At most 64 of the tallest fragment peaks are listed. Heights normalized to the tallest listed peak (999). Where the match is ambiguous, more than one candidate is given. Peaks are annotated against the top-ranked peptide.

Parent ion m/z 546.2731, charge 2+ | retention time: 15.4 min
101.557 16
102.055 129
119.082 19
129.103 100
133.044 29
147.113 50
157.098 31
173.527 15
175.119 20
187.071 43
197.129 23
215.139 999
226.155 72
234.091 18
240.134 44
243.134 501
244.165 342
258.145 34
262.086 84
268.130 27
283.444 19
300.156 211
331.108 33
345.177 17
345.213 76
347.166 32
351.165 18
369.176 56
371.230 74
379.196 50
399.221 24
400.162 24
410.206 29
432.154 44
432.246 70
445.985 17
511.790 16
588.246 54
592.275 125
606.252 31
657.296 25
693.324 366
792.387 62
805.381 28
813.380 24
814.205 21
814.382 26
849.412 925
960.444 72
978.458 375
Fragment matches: 147.113: y1, 244.165: y2, 345.213: y3, 432.246: y4, 592.275: y5, 693.324: y6, 347.166: y6^2, 792.387: y7, 849.412: y8, 978.458: y9, 243.134: b2, 300.156: b3, 399.221: b4, 129.103: y1-18, 226.155: y2-18, 960.444: y9-18, 215.139: a2, 371.230: a4, 157.098: internal GV, 187.071: internal EG, 234.091: internal TC(+57.02)-28, 240.134: internal GVT-18, 258.145: internal GVT, 262.086: internal TC(+57.02), 102.055: immonium E, 133.044: immonium C(cam)
First choice: IEGVTC(+57.02)STPK
Confidence in the match: 99%
Modified residues: carbamidomethylation on C6
Chemical formula: C45H78N12O17S
Monoisotopic mass: 1090.5329 Da
Precursor error: -1.1 ppm
Bonds covered: 9 of 9
Measured neutral mass: 1090.532 Da

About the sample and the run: The protease here was trypsin. The fragmentation method was HCD, and the measurements were made on Q Exactive HF.